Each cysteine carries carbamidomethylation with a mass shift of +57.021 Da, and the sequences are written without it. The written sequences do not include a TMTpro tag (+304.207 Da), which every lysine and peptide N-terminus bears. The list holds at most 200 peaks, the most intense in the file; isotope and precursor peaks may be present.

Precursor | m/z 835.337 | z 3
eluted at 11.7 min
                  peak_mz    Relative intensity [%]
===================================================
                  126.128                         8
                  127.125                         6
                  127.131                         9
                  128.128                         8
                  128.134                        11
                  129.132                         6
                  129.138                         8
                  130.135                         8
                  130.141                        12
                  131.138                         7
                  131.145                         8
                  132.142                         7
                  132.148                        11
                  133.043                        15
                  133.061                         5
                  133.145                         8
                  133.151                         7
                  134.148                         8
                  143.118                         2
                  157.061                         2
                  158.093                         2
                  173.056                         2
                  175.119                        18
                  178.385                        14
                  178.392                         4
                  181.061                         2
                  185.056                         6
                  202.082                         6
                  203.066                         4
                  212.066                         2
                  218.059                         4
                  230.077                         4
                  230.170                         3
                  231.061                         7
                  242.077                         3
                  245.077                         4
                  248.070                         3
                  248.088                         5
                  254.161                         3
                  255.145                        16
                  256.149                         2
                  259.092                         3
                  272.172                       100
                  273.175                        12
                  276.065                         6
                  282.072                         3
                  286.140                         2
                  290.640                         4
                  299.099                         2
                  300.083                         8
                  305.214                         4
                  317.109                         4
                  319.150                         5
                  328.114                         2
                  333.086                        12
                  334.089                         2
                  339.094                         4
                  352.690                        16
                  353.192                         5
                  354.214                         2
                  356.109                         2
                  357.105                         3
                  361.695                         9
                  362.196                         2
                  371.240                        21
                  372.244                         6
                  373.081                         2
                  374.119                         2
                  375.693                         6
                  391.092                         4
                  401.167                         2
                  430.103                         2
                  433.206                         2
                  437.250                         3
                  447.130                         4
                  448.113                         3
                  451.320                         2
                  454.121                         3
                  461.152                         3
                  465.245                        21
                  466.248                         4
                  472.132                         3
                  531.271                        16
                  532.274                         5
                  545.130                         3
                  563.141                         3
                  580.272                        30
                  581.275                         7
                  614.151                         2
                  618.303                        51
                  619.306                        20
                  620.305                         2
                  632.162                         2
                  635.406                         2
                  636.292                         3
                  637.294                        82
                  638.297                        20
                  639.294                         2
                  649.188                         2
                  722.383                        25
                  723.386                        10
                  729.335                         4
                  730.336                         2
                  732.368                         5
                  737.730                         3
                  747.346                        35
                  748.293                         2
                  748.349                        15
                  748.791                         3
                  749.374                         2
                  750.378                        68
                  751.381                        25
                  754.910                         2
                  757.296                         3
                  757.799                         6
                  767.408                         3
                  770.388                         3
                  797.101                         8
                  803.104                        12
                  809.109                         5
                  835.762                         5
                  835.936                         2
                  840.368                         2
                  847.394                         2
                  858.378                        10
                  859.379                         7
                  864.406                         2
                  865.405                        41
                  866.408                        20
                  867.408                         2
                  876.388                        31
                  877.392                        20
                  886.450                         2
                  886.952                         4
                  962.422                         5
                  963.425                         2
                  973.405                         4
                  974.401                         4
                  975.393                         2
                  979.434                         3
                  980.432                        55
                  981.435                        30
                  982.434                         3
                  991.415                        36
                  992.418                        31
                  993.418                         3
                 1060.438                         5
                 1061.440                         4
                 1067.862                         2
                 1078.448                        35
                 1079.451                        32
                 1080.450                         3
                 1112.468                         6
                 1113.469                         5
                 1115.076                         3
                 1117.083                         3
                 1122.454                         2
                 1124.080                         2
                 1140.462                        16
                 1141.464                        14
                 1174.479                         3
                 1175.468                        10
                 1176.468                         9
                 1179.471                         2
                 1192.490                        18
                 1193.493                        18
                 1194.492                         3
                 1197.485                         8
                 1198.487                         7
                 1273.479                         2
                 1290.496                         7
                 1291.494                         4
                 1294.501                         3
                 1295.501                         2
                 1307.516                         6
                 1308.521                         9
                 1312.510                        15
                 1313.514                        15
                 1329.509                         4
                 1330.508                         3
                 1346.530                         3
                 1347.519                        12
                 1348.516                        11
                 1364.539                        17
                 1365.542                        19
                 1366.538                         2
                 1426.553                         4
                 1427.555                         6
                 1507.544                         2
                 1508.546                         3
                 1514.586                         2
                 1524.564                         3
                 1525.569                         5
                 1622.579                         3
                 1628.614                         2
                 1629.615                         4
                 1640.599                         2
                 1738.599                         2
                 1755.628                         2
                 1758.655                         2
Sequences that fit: {"CDGIDDCGDNSDEESCVPR": "confident, 99%"}
Explained intensity: 86%; Backbone bonds with an ion: 18 of 18; Protein: Low-density lipoprotein receptor-related protein 2 (Lrp2, A2ARV4); Taxon: Mus musculus
Assignments: [(175.119, "y(1)"), (272.172, "y(2)"), (371.240, "y(3)"), (531.271, "y(4)"), (618.303, "y(5)"), (747.346, "y(6)"), (876.388, "y(7)"), (991.415, "y(8)"), (1078.448, "y(9)"), (1192.490, "y(10)"), (1307.516, "y(11)"), (1364.539, "y(12)"), (1524.564, "y(13)"), (465.245, "b(1)"), (580.272, "b(2)"), (637.294, "b(3)"), (750.378, "b(4)"), (865.405, "b(5)"), (980.432, "b(6)"), (1140.462, "b(7)"), (1197.485, "b(8)"), (1312.510, "b(9)"), (1426.553, "b(10)"), (1628.614, "b(12)"), (158.093, "y(1)-NH3"), (254.161, "y(2)-H2O"), (255.145, "y(2)-NH3"), (354.214, "y(3)-NH3"), (729.335, "y(6)-H2O"), (858.378, "y(7)-H2O"), (973.405, "y(8)-H2O"), (1060.438, "y(9)-H2O"), (1174.479, "y(10)-H2O"), (1175.468, "y(10)-NH3"), (1290.496, "y(11)-NH3"), (1346.530, "y(12)-H2O"), (1347.519, "y(12)-NH3"), (1507.544, "y(13)-NH3"), (1622.579, "y(14)-NH3"), (732.368, "b(4)-H2O"), (847.394, "b(5)-H2O"), (962.422, "b(6)-H2O"), (1122.454, "b(7)-H2O"), (1179.471, "b(8)-H2O"), (1294.501, "b(9)-H2O"), (437.250, "a(1)"), (722.383, "a(4)"), (1112.468, "a(7)"), (173.056, "internal DG"), (185.056, "internal SD-H2O"), (202.082, "internal NS"), (203.066, "internal SD"), (218.059, "internal CG"), (230.077, "internal DN"), (231.061, "internal DD"), (245.077, "internal DE"), (248.070, "internal SC"), (259.092, "internal EE"), (276.065, "internal DC"), (286.140, "internal DGI"), (299.099, "internal DNS-H2O"), (317.109, "internal DNS"), (333.086, "internal DCG"), (356.109, "internal DEE-H2O"), (374.119, "internal DEE"), (391.092, "internal DDC"), (401.167, "internal DGID"), (447.130, "internal CGDN"), (448.113, "internal DDCG"), (461.152, "internal SDEE"), (133.043, "Imm-C(cam)"), (305.214, "intact tag"), (126.128, "reporter"), (127.125, "reporter"), (127.131, "reporter"), (128.128, "reporter"), (128.134, "reporter"), (129.132, "reporter"), (129.138, "reporter"), (130.135, "reporter"), (130.141, "reporter"), (131.138, "reporter"), (131.145, "reporter"), (132.142, "reporter"), (132.148, "reporter"), (133.145, "reporter"), (133.151, "reporter"), (134.148, "reporter"), (256.149, "y(2)-NH3 M+1"), (273.175, "y(2) M+1"), (334.089, "internal DCG M+1"), (372.244, "y(3) M+1"), (466.248, "b(1) M+1"), (532.274, "y(4) M+1"), (581.275, "b(2) M+1"), (619.306, "y(5) M+1"), (620.305, "y(5) M+2"), (638.297, "b(3) M+1"), (639.294, "b(3) M+2"), (723.386, "a(4) M+1"), (730.336, "y(6)-H2O M+1"), (748.349, "y(6) M+1"), (751.381, "b(4) M+1"), (859.379, "y(7)-H2O M+1"), (866.408, "b(5) M+1"), (867.408, "b(5) M+2"), (877.392, "y(7) M+1"), (963.425, "b(6)-H2O M+1"), (974.401, "y(8)-H2O M+1"), (975.393, "y(8)-H2O M+2"), (981.435, "b(6) M+1"), (982.434, "b(6) M+2"), (992.418, "y(8) M+1"), (993.418, "y(8) M+2"), (1061.440, "y(9)-H2O M+1"), (1079.451, "y(9) M+1"), (1080.450, "y(9) M+2"), (1113.469, "a(7) M+1"), (1141.464, "b(7) M+1"), (1176.468, "y(10)-NH3 M+1"), (1193.493, "y(10) M+1"), (1194.492, "y(10) M+2"), (1198.487, "b(8) M+1"), (1291.494, "y(11)-NH3 M+1"), (1295.501, "b(9)-H2O M+1"), (1308.521, "y(11) M+1"), (1313.514, "b(9) M+1"), (1348.516, "y(12)-NH3 M+1"), (1365.542, "y(12) M+1"), (1366.538, "y(12) M+2"), (1427.555, "b(10) M+1"), (1508.546, "y(13)-NH3 M+1"), (1629.615, "b(12) M+1")]

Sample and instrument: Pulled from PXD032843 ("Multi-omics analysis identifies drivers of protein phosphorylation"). The specimen is from Mus musculus. The sample: strain: Collaborative Cross strains (mixed in multiplex); material: kidney; treatment: fasted 6 hours; extract: Fe-NTA phosphopeptide enrichment; multiplexed samples: male and female mice of 58 Collaborative Cross strains plus pooled reference. The digest was prepared with trypsin. Ion dissociation was performed by HCD.